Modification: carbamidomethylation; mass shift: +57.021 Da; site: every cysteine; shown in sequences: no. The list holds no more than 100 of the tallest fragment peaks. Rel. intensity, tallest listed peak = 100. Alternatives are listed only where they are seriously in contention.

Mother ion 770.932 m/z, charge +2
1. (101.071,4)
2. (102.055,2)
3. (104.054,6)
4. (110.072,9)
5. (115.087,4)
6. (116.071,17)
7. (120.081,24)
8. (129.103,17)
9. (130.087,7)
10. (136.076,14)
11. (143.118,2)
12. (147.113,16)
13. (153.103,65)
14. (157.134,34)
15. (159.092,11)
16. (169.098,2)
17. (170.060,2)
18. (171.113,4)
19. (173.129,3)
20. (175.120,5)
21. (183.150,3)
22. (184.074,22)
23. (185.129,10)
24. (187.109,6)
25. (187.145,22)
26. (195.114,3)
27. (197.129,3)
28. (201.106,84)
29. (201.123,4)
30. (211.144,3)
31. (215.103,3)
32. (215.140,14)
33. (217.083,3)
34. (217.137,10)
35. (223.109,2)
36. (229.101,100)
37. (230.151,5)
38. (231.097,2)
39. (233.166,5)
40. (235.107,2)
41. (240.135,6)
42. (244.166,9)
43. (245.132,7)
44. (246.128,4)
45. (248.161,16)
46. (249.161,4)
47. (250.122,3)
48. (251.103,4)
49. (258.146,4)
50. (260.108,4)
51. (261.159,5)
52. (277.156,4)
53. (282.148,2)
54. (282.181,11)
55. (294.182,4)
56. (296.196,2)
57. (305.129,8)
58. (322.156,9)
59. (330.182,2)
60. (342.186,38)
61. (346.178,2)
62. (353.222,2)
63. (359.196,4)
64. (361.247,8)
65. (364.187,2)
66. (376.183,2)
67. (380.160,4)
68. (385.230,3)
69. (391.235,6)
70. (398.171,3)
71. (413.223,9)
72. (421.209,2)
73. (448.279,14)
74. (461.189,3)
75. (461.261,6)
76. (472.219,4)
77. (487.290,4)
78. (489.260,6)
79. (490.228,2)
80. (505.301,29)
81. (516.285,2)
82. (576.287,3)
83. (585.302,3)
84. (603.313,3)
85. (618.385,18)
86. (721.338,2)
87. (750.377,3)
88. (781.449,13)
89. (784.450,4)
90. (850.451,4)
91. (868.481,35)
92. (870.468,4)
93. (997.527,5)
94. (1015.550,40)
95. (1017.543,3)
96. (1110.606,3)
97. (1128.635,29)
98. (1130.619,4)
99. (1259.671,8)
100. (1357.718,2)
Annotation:
m/z 147.11: y1 +K
m/z 248.16: y2 +T
m/z 361.25: y3 +L
m/z 448.28: y4 +S
m/z 505.30: y5 +G
m/z 618.39: y6 +L
m/z 781.45: y7 +Y
m/z 868.48: y8 +S
m/z 1015.55: y9 +F
m/z 1128.64: y10 +L
m/z 1259.67: y11 +M
m/z 185.13: b2 +AL
m/z 282.18: b3 +P
m/z 413.22: b4 +M
m/z 129.10: y1-H2O
m/z 130.09: y1-NH3
m/z 230.15: y2-H2O
m/z 487.29: y5-H2O
m/z 157.13: a2
m/z 385.23: a4
m/z 240.14: LGS-H2O internal
m/z 258.15: LGS internal
m/z 342.19: LPM internal
m/z 346.18: SYL-H2O internal
m/z 359.20: GSLT internal
m/z 364.19: SYL internal
m/z 380.16: FSY-H2O internal
m/z 398.17: FSY internal
m/z 421.21: SYLG internal
m/z 576.29: PMLFS internal
m/z 104.05: immonium M
m/z 120.08: immonium F
m/z 136.08: immonium Y
Best candidate: ALPMLFSYLGSLTK
Probability correct: 90%
Modifications: none; Elemental formula: C73H117N15O19S; Explained intensity: 44%; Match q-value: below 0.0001; Source protein: V-type proton ATPase subunit H (vma-13, Q7SGA4); Position in protein: 159-172; Measured neutral mass: 1539.849 Da; Residues the ladder does not order: A1-L2

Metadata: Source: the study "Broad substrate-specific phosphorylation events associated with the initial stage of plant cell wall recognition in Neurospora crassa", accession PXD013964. Species: Neurospora crassa. Sample conditions: strain: FGSC 2489; genotype: wild type; medium: Vogel's salts, pre-grown on 2% sucrose; treatment: D-xylose; dose: 2 mM; time: 2 minute. The digesting enzyme was trypsin. MS/MS acquired on Q Exactive.